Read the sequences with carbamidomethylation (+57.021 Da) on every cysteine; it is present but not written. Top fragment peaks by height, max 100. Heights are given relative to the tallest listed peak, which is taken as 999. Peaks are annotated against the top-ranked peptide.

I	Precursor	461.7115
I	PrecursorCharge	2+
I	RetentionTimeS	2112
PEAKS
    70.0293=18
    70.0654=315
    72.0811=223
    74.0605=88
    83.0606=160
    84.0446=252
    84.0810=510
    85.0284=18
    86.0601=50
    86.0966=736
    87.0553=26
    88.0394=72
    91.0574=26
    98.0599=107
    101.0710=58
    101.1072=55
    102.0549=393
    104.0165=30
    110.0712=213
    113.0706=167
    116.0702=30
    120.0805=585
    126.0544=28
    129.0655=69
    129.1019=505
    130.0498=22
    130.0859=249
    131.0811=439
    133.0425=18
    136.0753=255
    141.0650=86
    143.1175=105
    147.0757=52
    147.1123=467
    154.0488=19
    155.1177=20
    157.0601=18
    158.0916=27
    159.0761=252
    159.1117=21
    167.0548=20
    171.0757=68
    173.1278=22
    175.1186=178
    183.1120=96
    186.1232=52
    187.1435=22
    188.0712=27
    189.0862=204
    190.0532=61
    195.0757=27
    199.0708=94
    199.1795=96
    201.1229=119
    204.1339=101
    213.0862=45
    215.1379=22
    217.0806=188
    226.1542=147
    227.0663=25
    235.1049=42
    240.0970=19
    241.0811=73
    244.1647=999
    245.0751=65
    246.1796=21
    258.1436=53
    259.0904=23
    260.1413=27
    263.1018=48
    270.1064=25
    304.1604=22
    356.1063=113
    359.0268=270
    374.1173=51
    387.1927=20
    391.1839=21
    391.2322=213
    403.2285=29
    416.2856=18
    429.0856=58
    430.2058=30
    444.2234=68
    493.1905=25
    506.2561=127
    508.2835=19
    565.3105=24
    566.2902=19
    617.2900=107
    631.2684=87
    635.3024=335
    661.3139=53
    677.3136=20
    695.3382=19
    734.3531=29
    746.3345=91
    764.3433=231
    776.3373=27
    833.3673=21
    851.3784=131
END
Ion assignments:
147.1123	y1 +K
244.1647	y2 +P
391.2322	y3 +F
506.2561	y4 +D
635.3024	y5 +E
764.3433	y6 +E
851.3784	y7 +S
159.0761	b2 +AS
129.1019	y1-H2O
130.0859	y1-NH3
226.1542	y2-H2O
617.2900	y5-H2O
746.3345	y6-H2O
833.3673	y7-H2O
141.0650	b2-H2O
270.1064	b3-H2O
131.0811	a2
356.1063	int(EED-H2O)
374.1173	int(EED)
70.0654	immonium P
84.0446	immonium E-H2O
84.0810	immonium K-NH3
88.0394	immonium D
101.1072	immonium K
102.0549	immonium E
120.0805	immonium F
Best hit: ASEEDFPK (almost certain)
Mods: none
Calculated mass: 921.4080 Da
Precursor mass error: +0.5 ppm
Protein: ELMO1 (MEDL_18396, A0A8S3R6S7)
Protein positions: 450-457
Taxon: Mytilus edulis
Precursor neutral mass: 921.408 Da

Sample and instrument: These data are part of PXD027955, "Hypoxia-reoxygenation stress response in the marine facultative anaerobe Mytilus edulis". The sample was sourced from Mytilus edulis. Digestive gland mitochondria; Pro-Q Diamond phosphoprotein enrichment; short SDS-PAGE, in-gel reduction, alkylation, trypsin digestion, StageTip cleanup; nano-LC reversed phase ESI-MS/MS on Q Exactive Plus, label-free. Sample details: material: digestive gland mitochondria; extract: phosphoprotein enrichment; treatment: normoxic control. Proteins were proteolysed with trypsin.